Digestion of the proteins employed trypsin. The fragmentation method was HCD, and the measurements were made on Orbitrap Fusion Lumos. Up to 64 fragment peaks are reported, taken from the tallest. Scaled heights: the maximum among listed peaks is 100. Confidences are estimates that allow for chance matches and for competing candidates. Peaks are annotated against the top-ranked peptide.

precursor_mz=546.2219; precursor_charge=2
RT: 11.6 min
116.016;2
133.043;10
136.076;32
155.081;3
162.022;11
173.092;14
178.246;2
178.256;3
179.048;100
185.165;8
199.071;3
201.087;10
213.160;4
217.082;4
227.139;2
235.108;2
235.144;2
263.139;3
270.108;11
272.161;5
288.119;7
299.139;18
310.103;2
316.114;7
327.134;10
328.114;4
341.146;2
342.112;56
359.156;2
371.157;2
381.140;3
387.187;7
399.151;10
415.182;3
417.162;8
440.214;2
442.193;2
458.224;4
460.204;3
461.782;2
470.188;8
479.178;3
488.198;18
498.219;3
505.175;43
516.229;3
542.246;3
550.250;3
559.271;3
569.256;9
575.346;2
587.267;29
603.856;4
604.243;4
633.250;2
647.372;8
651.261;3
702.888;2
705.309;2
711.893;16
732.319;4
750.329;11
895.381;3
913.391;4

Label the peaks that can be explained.
179.05 [y1 +C(+57.02)], 342.11 [y2 +Y], 505.18 [y3 +Y], 604.24 [y4 +V], 201.09 [b2 +AE], 316.11 [b3 +D], 417.16 [b4 +T], 488.20 [b5 +A], 587.27 [b6 +V], 750.33 [b7 +Y], 913.39 [b8 +Y], 399.15 [b4-H2O], 470.19 [b5-H2O], 569.26 [b6-H2O], 732.32 [b7-H2O], 895.38 [b8-H2O], 173.09 [a2], 288.12 [a3], 460.20 [a5], 559.27 [a6], 199.07 [int. DT-H2O], 217.08 [int. DT], 235.14 [int. VY-CO], 263.14 [int. VY], 272.16 [int. TAV], 299.14 [int. YY-CO], 327.13 [int. YY], 387.19 [int. DTAV], 133.04 [imm. C(cam)], 136.08 [imm. Y]

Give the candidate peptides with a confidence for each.
AEDTAVYYC(+57.02) [0.99]

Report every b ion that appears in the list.
b2, b3, b4, b5, b6, b7 and b8.

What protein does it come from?
Immunoglobulin heavy variable 3-64D (IGHV3-64D, A0A0J9YX35), residues 107 to 115; number of other genes with the same peptide: 15.